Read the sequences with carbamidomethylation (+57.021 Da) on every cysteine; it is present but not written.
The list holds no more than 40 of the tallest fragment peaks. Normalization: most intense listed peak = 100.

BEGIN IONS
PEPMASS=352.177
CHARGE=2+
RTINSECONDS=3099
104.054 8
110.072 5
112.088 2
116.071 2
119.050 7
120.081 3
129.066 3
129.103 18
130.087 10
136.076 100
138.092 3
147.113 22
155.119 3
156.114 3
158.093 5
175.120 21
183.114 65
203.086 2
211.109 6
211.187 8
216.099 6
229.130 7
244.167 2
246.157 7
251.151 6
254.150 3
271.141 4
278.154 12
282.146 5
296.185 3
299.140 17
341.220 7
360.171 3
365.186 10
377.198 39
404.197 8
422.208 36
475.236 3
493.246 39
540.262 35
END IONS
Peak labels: y1 (147.11), y2 (278.15), y3 (365.19), y4 (422.21), y5 (493.25), b2 (211.11), b3 (282.15), y1-H2O (129.10), y1-NH3 (130.09), y4-H2O (404.20), y5-H2O (475.24), a2 (183.11), a3 (254.15), internal AG (129.07), internal AGS (216.10), immonium M (104.05)
Proposed sequence: (-17.03)-QVAGSMK [0.99]
PTMs: cyclisation to pyroglutamate on the N-terminus; Elemental formula: C29H50N8O10S; Bond coverage: 5 of 6; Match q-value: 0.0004; Protein: ATP synthase subunit alpha, mitochondrial (blw, P35381); Protein's organism: Drosophila melanogaster; Measured neutral mass: 702.339 Da; Order not shown by the fragments: Q1-V2

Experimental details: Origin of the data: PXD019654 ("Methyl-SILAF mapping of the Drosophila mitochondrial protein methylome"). The specimen is from Drosophila melanogaster. For digestion, trypsin was used. Fragmentation | HCD.